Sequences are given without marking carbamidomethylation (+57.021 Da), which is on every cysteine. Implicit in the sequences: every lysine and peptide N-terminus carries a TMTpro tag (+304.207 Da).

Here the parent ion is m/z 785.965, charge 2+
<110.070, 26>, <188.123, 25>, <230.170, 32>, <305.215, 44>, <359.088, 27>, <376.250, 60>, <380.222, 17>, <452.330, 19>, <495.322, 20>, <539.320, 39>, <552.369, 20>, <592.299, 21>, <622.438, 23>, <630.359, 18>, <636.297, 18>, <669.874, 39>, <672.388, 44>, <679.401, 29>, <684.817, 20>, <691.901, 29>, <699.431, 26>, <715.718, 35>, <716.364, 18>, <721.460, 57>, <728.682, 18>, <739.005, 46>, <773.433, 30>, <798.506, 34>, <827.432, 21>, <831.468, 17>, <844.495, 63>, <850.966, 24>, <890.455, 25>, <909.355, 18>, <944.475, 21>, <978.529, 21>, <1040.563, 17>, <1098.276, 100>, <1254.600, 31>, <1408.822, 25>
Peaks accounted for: 376.250 [b1], 305.215 [cleaved tag], 539.320 [b2], 798.506 [y4], 773.433 [b4], 699.431 [y3], 110.070 [imm H], 552.369 [y2]
Sequences that fit: {"AYPHVFTK": "98%"}
Theoretical neutral mass: 1569.9164 Da; Explained intensity: 23%; From protein: Cytochrome b-c1 complex subunit 8 (UQCRQ, O14949); Location: 26-33; Observed mass: 1569.915 Da

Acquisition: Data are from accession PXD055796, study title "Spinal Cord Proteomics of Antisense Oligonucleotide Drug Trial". The sample derives from Homo sapiens. Digestion: trypsin. How were the spectra acquired? On Orbitrap Astral, using HCD.